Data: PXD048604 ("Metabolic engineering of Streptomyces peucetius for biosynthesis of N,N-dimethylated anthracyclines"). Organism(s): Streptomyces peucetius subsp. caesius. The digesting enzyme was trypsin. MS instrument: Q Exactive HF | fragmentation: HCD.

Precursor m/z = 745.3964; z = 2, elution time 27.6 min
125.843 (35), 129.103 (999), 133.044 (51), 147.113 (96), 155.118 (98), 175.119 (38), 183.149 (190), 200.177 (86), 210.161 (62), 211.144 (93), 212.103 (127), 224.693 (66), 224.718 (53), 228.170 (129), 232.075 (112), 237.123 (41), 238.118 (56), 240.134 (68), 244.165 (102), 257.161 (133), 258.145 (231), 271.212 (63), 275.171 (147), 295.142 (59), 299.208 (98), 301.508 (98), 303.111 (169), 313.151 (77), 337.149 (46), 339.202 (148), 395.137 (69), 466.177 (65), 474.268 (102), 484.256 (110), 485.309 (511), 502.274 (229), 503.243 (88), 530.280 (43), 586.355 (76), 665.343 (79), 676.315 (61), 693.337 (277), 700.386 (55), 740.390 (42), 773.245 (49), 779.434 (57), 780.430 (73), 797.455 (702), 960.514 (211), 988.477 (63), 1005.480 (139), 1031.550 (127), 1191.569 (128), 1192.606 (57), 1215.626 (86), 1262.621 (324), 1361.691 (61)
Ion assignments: 129.103 y1-18, 133.044 imm(C(cam)), 147.113 y1, 200.177 a2, 210.161 b2-18, 211.144 b2-17, 212.103 internal-PN, 228.170 b2, 232.075 internal-AC[Carbamidomethyl], 257.161 y2-18, 258.145 y2-17, 271.212 a3, 275.171 y2, 295.142 internal-PNT-18, 299.208 b3, 303.111 internal-AC[Carbamidomethyl]A, 313.151 internal-PNT, 339.202 internal-PLQ, 395.137 internal-C[Carbamidomethyl]AY, 466.177 internal-AC[Carbamidomethyl]AY, 485.309 y4, 503.243 b9^2, 530.280 b5, 586.355 y5, 665.343 a6, 676.315 b6-17, 693.337 b6, 779.434 y7-18, 780.430 y7-17, 797.455 y7, 960.514 y8, 1005.480 b9, 1031.550 y9, 1191.569 y10, 1215.626 b11, 1262.621 y11, 1361.691 y12
First choice: KVAC[Carbamidomethyl]AYPNTPLQK
How sure: firm
Mods: carbamidomethylation on C4
Formula: C66H108N18O19S
Error: +1.6 ppm
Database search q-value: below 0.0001
Protein's organism: Streptomyces peucetius
Order not shown by the fragments: P7-N8, P10-L11